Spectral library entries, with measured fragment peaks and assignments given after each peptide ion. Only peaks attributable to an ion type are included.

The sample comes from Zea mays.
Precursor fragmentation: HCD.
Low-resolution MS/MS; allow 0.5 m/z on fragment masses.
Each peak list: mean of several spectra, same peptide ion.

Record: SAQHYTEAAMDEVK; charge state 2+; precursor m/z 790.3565
129.1 (62) (y1-H2O)
130.2 (73) (y1-NH3)
147.2 (77) (y1)
246.2 (38) (y2)
357.2 (34) (y3-H2O)
373.2 (27) (y7-H2O++)
396.3 (46) (a4)
424.2 (61) (b4)
490.3 (33) (y4)
559.4 (36) (a5)
587.4 (50) (b5)
647.6 (82) (y11++)
692.4 (28) (y6)
702.5 (48) (y12-H2O++)
763.5 (35) (y7)
888.5 (30) (b8)
892.5 (27) (y8)
959.5 (44) (b9)
993.5 (98) (y9)
994.5 (38) (y9 iso1)
1156.6 (100) (y10)
1157.6 (33) (y10 iso1)
1293.6 (38) (y11)
1334.5 (35) (b12)
Estimated confidence: near certain, 99%

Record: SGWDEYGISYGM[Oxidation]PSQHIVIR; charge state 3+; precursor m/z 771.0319
314.3 (4) (b3-NH3)
387.3 (21) (y3)
388.3 (6) (y3 iso1)
557.3 (7) (b5-H2O)
637.5 (20) (y5)
738.3 (5) (b6)
765.5 (10) (y6)
787.7 (19) (y14++)
852.6 (10) (y7)
933.6 (9) (y16++)
949.7 (100) (y8)
950.7 (45) (y8 iso1)
1153.7 (16) (y10)
1316.7 (7) (y11)
1403.8 (8) (y12)
Estimated confidence: near certain, 99%

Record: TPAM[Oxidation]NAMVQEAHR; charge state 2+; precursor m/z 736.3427
175.1 (59) (y1)
270.2 (43) (b3)
512.3 (52) (y4)
602.1 (51) (y10++ or b6)
640.4 (100) (y5)
739.4 (86) (y6)
941.6 (61) (y8)
Estimated confidence: very likely, 85%
Could also be: TPAMNAM[Oxidation]VQEAHR, long shot, 15%